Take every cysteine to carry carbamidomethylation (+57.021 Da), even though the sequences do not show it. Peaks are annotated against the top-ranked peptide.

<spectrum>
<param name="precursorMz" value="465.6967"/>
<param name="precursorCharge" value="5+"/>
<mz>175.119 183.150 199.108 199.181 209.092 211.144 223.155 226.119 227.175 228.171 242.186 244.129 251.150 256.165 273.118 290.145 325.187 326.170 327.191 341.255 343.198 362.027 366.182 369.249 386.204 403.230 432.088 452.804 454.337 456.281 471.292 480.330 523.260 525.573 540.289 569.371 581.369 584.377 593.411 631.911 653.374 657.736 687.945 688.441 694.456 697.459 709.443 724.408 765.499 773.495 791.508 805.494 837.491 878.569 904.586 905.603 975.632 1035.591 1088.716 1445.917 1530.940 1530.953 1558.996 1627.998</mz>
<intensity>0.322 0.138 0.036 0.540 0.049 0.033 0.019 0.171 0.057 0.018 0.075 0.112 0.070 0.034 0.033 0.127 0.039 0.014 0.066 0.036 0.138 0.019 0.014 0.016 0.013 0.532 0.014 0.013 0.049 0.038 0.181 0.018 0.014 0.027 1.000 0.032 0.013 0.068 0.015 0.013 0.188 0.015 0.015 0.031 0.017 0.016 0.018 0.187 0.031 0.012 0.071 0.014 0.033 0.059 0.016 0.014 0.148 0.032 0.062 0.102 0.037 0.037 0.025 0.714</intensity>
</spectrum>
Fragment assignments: {"175.119": "y1+ +R", "290.145": "y2+ +D", "403.230": "y3+ +L", "540.289": "y4+ +H", "653.374": "y5+ +I", "327.191": "y5++", "724.408": "y6+ +A", "837.491": "y7+ +L", "1035.591": "y9+ +PT", "709.443": "y12++ +LRI", "1530.953": "y13+ +L", "1627.998": "y14+ +P", "227.175": "b2+ +LI", "454.337": "b4+ +KV", "569.371": "b5+ +D", "697.459": "b6+ +K", "273.118": "y2-NH3+", "386.204": "y3-NH3+", "523.260": "y4-NH3+", "805.494": "y14-H2O++", "199.181": "a2+", "183.150": "PL-CO internal", "199.108": "PT internal", "211.144": "PL internal", "223.155": "IH-CO internal", "228.171": "KV internal", "242.186": "IK internal", "244.129": "DK internal", "251.150": "IH internal", "341.255": "IKV internal", "343.198": "KVD internal", "456.281": "IKVD internal", "471.292": "KVDK internal", "480.330": "PLLR internal", "593.411": "PLLRI internal"}
Rank 1: LIKVDKPLLRIPTLAIHLDR, firm
Modified residues: none
Chemical formula: C108H190N30O26
Theoretical neutral mass: 2323.4468 Da
Backbone bonds with an ion: 14 of 19
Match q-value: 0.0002
Neutral mass: 2323.447 Da

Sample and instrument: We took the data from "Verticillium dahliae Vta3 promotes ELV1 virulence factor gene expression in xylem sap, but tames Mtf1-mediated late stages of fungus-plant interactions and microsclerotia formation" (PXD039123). This one is from Verticillium dahliae JR2. Experimental condition: strain: JR2; material: mycelium; medium: potato dextrose medium; time: 5 days growth; extract: GFP-Trap pull-down eluate. Enzymatic digestion was performed using trypsin. Source instrument: Q Exactive HF. Fragment peaks have been charge-reduced to 1+ wherever their charge could be determined.